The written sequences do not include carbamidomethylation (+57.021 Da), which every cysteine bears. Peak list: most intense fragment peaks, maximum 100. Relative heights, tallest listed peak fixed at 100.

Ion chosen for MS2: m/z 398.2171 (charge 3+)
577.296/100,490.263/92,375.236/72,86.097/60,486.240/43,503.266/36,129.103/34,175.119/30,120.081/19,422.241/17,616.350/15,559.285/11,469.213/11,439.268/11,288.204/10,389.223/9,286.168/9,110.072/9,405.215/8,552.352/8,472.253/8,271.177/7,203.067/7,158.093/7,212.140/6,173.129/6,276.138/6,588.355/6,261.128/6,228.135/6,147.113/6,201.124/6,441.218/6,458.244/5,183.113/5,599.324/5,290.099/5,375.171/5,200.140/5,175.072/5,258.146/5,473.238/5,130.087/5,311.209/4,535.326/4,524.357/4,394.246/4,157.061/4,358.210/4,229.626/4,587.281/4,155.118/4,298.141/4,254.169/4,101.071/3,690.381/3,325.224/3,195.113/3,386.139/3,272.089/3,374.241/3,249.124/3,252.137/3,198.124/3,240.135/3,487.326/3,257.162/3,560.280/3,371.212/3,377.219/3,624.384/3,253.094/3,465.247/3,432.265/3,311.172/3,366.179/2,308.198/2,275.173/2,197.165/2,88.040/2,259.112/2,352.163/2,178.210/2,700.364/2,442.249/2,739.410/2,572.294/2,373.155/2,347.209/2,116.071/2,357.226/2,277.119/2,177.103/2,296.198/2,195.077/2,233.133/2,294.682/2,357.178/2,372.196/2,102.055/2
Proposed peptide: KM[Oxidation]LNISDSLR
Assignment confidence: 0.99
Next best: none close
Formula: C49H89N15O17S
Calculated monoisotopic mass: 1191.6282 Da
Share of listed intensity explained: 71%
Neutral mass: 1191.629 Da
Order not fixed by the main ion series: K1-M2
Ions assigned: {"86.097": "imm(L/I)", "88.040": "imm(D)", "158.093": "y1-NH3", "173.129": "IS-CO internal", "175.072": "SD-CO internal", "175.119": "y1", "183.113": "IS-H2O internal", "195.113": "b3(2+)", "200.140": "LN-CO internal", "201.124": "IS internal", "203.067": "SD internal", "212.140": "b2-CH4SO", "228.135": "LN internal", "233.133": "M[Oxidation]L-CO internal", "252.137": "b4(2+)", "259.112": "b2-NH3", "261.128": "M[Oxidation]L internal", "271.177": "y2-NH3", "272.089": "SDS-H2O internal", "276.138": "b2", "288.204": "y2", "290.099": "SDS internal", "325.224": "b3-CH4SO", "357.226": "y3-H2O", "358.210": "y3-NH3", "371.212": "b3-H2O", "372.196": "b3-NH3", "375.171": "M[Oxidation]LN internal", "375.236": "y3", "389.223": "b3", "439.268": "b4-CH4SO", "472.253": "y4-H2O", "473.238": "y4-NH3", "486.240": "b4-NH3", "490.263": "y4", "503.266": "b4", "552.352": "b5-CH4SO", "559.285": "y5-H2O", "560.280": "y5-H2O 13C", "577.296": "y5", "588.355": "a5", "599.324": "b5-NH3", "616.350": "b5", "690.381": "y6"}

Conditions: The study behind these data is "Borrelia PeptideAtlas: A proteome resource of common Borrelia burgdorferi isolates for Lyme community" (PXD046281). Sample organism: Borreliella burgdorferi. Experimental condition: run type: fraction series; strain: B31-5A4; extract: total proteome, high pH reversed-phase fractionation; fraction: fraction 9.